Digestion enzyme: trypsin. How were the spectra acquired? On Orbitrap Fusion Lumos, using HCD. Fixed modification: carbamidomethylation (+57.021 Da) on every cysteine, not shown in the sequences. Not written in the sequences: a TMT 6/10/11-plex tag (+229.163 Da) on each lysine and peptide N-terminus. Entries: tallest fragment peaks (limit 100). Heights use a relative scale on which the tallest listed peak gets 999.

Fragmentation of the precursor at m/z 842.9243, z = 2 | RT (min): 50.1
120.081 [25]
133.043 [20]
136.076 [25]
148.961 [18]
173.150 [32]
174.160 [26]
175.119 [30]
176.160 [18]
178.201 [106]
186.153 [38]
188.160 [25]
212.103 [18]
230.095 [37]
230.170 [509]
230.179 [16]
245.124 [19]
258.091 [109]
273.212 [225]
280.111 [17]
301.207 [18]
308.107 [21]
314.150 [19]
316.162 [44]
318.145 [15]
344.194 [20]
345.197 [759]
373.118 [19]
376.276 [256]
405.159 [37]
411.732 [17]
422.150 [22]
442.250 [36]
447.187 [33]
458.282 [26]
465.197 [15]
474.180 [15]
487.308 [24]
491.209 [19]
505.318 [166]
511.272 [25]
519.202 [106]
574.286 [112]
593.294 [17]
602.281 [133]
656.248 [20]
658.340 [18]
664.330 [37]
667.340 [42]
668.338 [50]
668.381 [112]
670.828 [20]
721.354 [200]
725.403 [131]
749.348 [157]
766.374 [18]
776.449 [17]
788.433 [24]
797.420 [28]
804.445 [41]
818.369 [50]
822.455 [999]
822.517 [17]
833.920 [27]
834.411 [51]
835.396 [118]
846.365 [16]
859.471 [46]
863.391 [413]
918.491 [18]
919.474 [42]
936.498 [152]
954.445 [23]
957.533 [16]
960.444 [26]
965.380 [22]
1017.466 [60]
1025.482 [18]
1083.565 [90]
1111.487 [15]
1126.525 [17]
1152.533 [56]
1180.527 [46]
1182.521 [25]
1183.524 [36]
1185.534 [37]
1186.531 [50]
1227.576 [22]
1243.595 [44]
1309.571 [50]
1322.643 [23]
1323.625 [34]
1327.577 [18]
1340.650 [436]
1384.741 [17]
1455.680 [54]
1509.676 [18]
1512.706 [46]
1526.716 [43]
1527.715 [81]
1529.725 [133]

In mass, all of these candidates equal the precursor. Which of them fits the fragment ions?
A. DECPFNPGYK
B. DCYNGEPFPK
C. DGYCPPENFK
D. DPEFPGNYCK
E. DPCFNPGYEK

DPCFNPGYEK, listed as E.

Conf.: confident
Assignments:
mz,ion
376.276,y1
505.318,y2
668.381,y3
725.403,y4
822.455,y5
411.732,y5++
936.498,y6
1083.565,y7
1243.595,y8
1340.650,y9
670.828,y9++
345.197,b1
442.250,b2
602.281,b3
749.348,b4
863.391,b5
960.444,b6
1017.466,b7
1180.527,b8
1309.571,b9
487.308,y2-H2O
804.445,y5-H2O
918.491,y6-H2O
919.474,y6-NH3
1322.643,y9-H2O
1323.625,y9-NH3
846.365,b5-NH3
574.286,a3
721.354,a4
835.396,a5
1152.533,a8
833.920,prec-H2O++
834.411,prec-NH3++
212.103,NP internal
230.095,PC-CO internal
258.091,PC internal
280.111,CF-CO internal
308.107,CF internal
318.145,PGY internal
405.159,PCF internal
422.150,CFN internal
447.187,PGYE internal
519.202,PCFN internal
120.081,Imm-F
133.043,Imm-C(cam)
136.076,Imm-Y
230.170,whole tag